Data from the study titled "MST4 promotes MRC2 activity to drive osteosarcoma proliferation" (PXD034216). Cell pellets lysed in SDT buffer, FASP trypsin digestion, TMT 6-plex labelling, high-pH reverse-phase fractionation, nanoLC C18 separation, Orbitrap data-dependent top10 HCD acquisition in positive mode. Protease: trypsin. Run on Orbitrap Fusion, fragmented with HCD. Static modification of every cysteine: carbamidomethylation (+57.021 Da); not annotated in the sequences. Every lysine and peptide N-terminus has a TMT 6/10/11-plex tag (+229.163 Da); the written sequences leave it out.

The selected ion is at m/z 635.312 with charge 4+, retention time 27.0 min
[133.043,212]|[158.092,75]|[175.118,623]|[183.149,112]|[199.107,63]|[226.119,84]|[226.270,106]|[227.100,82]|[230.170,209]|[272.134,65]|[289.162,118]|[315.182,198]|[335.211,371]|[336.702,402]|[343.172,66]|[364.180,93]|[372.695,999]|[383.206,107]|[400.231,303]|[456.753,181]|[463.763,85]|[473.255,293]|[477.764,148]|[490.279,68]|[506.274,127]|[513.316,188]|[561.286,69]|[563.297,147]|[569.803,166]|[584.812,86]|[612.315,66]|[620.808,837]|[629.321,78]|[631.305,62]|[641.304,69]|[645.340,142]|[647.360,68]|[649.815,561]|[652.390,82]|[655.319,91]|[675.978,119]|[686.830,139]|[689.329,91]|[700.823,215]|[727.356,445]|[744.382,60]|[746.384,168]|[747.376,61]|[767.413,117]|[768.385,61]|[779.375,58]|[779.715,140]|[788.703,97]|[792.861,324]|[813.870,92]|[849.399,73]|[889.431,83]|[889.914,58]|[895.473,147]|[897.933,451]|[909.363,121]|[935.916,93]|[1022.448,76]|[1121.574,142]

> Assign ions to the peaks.
175.118 -> y1 +R, 400.231 -> y3 +PQ, 513.316 -> y4 +L, 335.211 -> y5(2+) +R, 456.753 -> y7(2+) +QD, 569.803 -> y9(2+) +PE, 649.815 -> y10(2+) +C, 792.861 -> y13(2+) +GND, 849.399 -> y14(2+) +L, 897.933 -> y15(2+) +P, 689.329 -> y17(3+) +RD, 473.255 -> b3 +AGD, 315.182 -> b4(2+) +R, 744.382 -> b5 +D, 372.695 -> b5(2+), 477.764 -> b7(2+) +PL, 506.274 -> b8(2+) +G, 563.297 -> b9(2+) +N, 620.808 -> b10(2+) +D, 700.823 -> b11(2+) +C, 813.870 -> b13(2+) +PE, 675.978 -> b16(3+) +QDR, 788.703 -> b19(3+) +LPQ, 158.092 -> y1-NH3, 383.206 -> y3-NH3, 652.390 -> y5-NH3, 767.413 -> y6-NH3, 895.473 -> y7-NH3, 1121.574 -> y9-NH3, 561.286 -> y9-NH3(2+), 641.304 -> y10-NH3(2+), 727.356 -> b5-NH3, 364.180 -> b5-NH3(2+), 199.107 -> PE-CO internal, 226.119 -> PQ internal, 227.100 -> PE internal, 272.134 -> DR internal, 133.043 -> imm(C(cam)), 230.170 -> intact tag

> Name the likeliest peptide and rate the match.
AGDRDPLGNDCPEQDRLPQR, 0.99

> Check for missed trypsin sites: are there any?
2 skipped, after R4 and R16.

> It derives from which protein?
UbiA prenyltransferase domain-containing protein 1 (UBIAD1, Q9Y5Z9), residues 21 to 40.